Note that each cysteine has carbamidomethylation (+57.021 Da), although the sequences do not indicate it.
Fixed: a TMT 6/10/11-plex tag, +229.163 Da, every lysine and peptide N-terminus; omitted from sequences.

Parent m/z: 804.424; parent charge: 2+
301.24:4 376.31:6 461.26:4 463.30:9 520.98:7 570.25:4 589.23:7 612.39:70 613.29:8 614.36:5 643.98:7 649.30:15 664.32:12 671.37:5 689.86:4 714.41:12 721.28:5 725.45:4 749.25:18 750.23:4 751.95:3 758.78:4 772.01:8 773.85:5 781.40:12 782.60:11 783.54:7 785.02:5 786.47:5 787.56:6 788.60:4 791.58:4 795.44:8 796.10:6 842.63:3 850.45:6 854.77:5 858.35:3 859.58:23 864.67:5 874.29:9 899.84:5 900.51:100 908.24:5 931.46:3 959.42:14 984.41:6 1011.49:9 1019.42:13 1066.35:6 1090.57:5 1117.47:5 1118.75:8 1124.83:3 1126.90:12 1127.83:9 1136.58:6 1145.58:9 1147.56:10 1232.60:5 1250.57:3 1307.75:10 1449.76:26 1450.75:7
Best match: ACGACPIWSK 99%
PTMs: only the fixed ones
Molecular formula: C65[13C]8H116N16[15N]2O18S2
Bond coverage: 8 of 9
Protein match: Complement component C7 (C7, A0ABK0M8W6)
Stretches of unproven order: P6-I7
Annotation:
| m/z | ion |
|---|---|
| 376.31 | y1 |
| 463.30 | y2 |
| 649.30 | y3 |
| 859.58 | y5 |
| 1019.42 | y6 |
| 1090.57 | y7 |
| 1147.56 | y8 |
| 1307.75 | y9 |
| 301.24 | b1 |
| 461.26 | b2 |
| 589.23 | b4 |
| 749.25 | b5 |
| 959.42 | b7 |
| 1145.58 | b8 |
| 1232.60 | b9 |
| 721.28 | a5 |
| 931.46 | a7 |
| 1117.47 | a8 |
| 795.44 | precursor-H2O++ |
| 750.23 | b5 M+1 |

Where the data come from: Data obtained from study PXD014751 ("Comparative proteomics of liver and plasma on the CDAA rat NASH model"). The sample was obtained from Rattus norvegicus. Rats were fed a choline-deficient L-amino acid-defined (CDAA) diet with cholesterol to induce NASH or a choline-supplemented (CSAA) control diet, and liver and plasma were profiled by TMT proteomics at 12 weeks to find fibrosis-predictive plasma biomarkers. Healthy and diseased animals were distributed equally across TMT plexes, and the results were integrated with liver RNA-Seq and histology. Conditions of this sample: strain: Han Wistar (RjHan:WI); time: 12 weeks on diet; diet: CDAA and CSAA animals mixed in one TMT plex. The digestion used trypsin. Peptides were fragmented with CID and the spectra were recorded on Orbitrap Fusion Lumos. Fragment masses are of low resolution, good to about 0.5 m/z.